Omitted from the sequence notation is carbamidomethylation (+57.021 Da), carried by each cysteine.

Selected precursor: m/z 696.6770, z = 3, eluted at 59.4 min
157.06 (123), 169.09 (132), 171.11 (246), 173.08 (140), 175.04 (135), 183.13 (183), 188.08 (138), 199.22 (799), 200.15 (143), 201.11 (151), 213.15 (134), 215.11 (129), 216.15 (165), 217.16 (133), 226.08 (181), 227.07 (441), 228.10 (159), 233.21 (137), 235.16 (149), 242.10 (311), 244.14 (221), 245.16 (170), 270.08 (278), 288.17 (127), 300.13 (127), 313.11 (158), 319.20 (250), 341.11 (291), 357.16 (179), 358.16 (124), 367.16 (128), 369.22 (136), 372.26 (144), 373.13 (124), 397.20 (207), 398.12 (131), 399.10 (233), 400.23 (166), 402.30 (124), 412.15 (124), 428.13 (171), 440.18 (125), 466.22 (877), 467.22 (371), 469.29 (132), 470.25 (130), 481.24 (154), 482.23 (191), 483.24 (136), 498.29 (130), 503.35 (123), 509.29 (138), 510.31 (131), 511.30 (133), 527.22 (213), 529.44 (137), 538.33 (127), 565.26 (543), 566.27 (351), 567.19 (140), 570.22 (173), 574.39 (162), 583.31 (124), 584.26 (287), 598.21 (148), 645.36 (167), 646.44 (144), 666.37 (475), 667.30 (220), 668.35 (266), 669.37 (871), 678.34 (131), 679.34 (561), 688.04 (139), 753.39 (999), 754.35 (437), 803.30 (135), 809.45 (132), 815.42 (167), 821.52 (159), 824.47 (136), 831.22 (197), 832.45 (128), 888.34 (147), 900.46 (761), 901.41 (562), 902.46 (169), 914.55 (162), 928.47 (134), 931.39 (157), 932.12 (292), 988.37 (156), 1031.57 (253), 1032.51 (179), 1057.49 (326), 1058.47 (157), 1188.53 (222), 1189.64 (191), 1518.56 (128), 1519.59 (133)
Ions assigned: y1 = 175.04, y3 = 319.20, y4 = 466.22, y5 = 565.26, y6 = 666.37, y7 = 753.39, y8 = 900.46, y9 = 1031.57, y13 = 1518.56, y16 2+ = 931.39, b2 = 227.07, b8 = 928.47, b9 = 1057.49, b9 2+ = 529.44, b10 = 1188.53, b11 2+ = 668.35, y1-H2O = 157.06, y2-NH3 = 215.11, a2 = 199.22, y4 isotope = 467.22, y6 isotope = 667.30, y7 isotope = 754.35, y8 isotope = 901.41, y9 isotope = 1032.51, b9 isotope = 1058.47, b10 isotope = 1189.64, y13 isotope = 1519.59
Proposed peptide: ILSQKNEN(+0.98)EMFSTVFSGR (toss-up); else ILSQKN(+0.98)ENEMFSTVFSGR (long shot); else ILSQ(+0.98)KNENEMFSTVFSGR (long shot)
Organism: Homo sapiens | Precursor neutral mass: 2087.009 Da

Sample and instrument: The biological material was derived from Homo sapiens. For digestion, trypsin was used. The measurements used Orbitrap Fusion Lumos as the mass spectrometer and HCD for fragmentation. Fragment masses are of low resolution, good to about 0.5 m/z.